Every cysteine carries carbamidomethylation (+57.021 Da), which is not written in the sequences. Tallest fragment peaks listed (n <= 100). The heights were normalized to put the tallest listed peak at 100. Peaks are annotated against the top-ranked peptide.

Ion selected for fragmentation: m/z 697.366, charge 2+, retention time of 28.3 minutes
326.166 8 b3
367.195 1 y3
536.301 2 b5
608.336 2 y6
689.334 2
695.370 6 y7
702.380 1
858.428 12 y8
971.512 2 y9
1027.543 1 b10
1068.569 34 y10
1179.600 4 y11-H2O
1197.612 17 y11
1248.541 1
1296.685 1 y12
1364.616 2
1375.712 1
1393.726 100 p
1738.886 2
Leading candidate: PVEPIYSGALGYK
Confidence in the match: 0.99
PTMs: none
Elemental formula: C66H100N14O19
Bond coverage: 8 of 12
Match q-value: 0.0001
Protein's organism: Periconia digitata

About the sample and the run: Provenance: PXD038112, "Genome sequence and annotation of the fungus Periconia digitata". Sample from Periconia digitata. Proteomic data were generated to support genome annotation of the fungus Periconia digitata, grown in several liquid media. Mycelium proteins were extracted sequentially with different buffers and analysed by LC-MS/MS. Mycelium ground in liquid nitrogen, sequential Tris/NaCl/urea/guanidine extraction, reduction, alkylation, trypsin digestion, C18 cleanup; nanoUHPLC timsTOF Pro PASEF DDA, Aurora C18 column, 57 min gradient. Experimental condition: strain: Y3 (CNCM I-4278); material: mycelium. The peptides result from digestion with trypsin. The mass spectrometer was timsTOF Pro.